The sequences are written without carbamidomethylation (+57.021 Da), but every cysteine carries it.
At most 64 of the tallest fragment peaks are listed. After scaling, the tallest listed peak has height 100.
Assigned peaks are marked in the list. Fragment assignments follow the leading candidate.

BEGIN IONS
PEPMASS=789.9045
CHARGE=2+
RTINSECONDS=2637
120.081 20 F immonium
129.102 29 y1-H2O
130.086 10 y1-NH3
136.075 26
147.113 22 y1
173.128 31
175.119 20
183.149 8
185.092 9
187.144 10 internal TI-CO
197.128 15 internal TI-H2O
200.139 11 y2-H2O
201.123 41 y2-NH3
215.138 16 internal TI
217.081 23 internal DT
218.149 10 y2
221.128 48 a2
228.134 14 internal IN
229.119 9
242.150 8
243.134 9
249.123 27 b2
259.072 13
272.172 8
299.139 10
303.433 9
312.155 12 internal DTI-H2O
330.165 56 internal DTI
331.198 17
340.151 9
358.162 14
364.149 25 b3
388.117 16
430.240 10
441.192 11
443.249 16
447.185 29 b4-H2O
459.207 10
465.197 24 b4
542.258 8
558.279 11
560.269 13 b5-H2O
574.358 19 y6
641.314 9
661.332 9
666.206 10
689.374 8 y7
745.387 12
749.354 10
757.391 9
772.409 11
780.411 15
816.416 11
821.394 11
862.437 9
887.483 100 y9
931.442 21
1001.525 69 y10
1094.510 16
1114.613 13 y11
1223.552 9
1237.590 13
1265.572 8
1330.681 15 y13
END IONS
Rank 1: TFDTINPTDGSVLAK
Confidence in the match: 99%
Modified residues: none; Molecular formula: C69H111N17O25; Mass error: +0.5 ppm; Explained intensity: 59%; Backbone bonds with an ion: 9 of 14; Species: Stylophora pistillata

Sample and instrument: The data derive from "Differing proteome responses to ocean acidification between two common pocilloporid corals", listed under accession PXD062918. The sample under study is from Stylophora pistillata. The study asks how two pocilloporid corals, Stylophora pistillata and Pocillopora damicornis, adjust their proteomes to ocean acidification. Colonies were kept for about two months in seawater at control (~480 ppm), moderate (~940 ppm) or high (~2800 ppm) pCO2, and whole-body tissue was analysed by label-free quantitative proteomics with three or more replicates per species and treatment. The sample: material: whole body tissue; treatment: seawater pCO2 ~940 ppm; time: 62 days; medium: seawater at 28 C; method: Q Exactive HF, label-free. The proteins underwent trypsin digestion. Tandem mass spectra were obtained by HCD.